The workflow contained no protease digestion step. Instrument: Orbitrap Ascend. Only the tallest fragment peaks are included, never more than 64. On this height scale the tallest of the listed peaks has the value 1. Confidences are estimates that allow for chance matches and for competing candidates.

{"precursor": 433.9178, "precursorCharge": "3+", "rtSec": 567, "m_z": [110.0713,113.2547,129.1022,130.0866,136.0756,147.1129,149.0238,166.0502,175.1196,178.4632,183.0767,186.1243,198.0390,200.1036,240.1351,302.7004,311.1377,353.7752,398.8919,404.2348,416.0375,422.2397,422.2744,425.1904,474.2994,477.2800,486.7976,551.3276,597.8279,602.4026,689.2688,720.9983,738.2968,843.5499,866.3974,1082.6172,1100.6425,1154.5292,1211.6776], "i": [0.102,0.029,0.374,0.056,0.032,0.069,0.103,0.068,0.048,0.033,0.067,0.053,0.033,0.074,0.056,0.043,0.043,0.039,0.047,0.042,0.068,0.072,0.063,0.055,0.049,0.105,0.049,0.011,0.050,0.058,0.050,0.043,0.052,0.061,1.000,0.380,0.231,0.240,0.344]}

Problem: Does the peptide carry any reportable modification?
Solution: None to report.

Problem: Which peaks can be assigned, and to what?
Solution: {"147.11": "y1", "474.30": "y4", "602.40": "y5", "843.55": "y7", "422.27": "y7++", "486.80": "y8++", "1100.64": "y9", "200.10": "b2", "129.10": "y1-H2O", "130.09": "y1-NH3", "1211.68": "y10-NH3", "183.08": "b2-NH3", "311.14": "b3-NH3"}

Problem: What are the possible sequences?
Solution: AQQELQKAQKK
Estimated probability: 0.99

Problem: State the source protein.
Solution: Histone lysine demethylase PHF8 (PHF8, Q9UPP1), residues 917 to 927.

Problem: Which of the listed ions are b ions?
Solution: b2.

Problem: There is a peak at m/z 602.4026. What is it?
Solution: m/z 602.4026 corresponds to y5, i.e. the last 5 residues (KAQKK), charge 1+.